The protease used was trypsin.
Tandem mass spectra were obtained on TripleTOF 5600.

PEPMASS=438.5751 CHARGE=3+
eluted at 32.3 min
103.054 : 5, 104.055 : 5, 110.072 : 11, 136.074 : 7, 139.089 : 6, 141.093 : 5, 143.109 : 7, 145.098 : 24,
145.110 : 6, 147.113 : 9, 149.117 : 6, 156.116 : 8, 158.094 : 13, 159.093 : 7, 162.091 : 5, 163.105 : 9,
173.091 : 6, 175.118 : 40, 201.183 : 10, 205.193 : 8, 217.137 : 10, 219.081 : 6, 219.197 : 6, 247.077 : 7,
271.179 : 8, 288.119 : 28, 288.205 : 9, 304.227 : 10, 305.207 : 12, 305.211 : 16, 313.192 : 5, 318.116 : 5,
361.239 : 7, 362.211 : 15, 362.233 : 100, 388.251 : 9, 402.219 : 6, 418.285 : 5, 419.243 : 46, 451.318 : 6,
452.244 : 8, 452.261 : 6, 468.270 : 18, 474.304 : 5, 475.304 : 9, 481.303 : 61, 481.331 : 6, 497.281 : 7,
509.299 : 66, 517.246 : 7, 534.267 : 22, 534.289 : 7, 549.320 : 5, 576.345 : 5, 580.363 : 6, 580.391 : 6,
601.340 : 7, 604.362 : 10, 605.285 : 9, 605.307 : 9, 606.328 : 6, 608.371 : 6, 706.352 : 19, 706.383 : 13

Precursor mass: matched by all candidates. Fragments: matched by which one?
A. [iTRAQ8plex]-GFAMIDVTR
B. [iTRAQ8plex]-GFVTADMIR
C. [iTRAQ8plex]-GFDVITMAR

Candidate B. Matches (b and y ions) = 3 for A, 9 for B and 3 for C.

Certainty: 0.99
Matched peaks:
| m/z | ion |
|---|---|
| 104.055 | M immonium |
| 145.098 | internal-TA-CO |
| 158.094 | y1-NH3+ |
| 173.091 | internal-TA |
| 175.118 | y1+ |
| 219.081 | internal-DM-CO |
| 247.077 | internal-DM |
| 271.179 | y2-NH3+ |
| 288.119 | internal-TAD |
| 288.205 | y2+ |
| 305.211 | cleaved tag |
| 362.233 | b1+ |
| 402.219 | y3-NH3+ |
| 419.243 | y3+ |
| 481.303 | a2+ |
| 509.299 | b2+ |
| 517.246 | y4-NH3+ |
| 534.267 | y4+ |
| 605.307 | y5+ |
| 608.371 | b3+ |
| 706.352 | y6+ |